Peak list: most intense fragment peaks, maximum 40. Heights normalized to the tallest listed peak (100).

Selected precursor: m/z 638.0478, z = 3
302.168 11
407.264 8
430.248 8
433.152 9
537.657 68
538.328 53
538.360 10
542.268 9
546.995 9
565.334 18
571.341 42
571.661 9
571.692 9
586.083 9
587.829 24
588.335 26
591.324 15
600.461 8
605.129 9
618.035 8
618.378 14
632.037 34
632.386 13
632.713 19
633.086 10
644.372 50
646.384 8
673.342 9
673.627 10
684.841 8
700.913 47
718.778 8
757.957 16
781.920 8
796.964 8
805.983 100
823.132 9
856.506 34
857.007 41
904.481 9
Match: SLTPLIIAAKEAIKNSSR
Match probability: 90%
Lower-ranked matches: none
Modified residues: none
Mass error: +3.3 ppm
Ion assignments: 591.324: y_5, 904.481: y_8, 587.829: y_11(2+), 644.372: y_12(2+), 700.913: y_13(2+), 805.983: y_15(2+), 537.657: y_15(3+), 856.506: y_16(2+), 571.341: y_16(3+), 302.168: b_3, 632.037: precursor-H2O(3+), 588.335: y_11(2+) isotope, 857.007: y_16(2+) isotope

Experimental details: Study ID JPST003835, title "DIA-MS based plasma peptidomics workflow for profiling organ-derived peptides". Sampled organism(s): Mus musculus. Sample details: material: cerebellum; extract: endogenous peptide extract. Protease digestion: not performed. Instrument | timsTOF HT.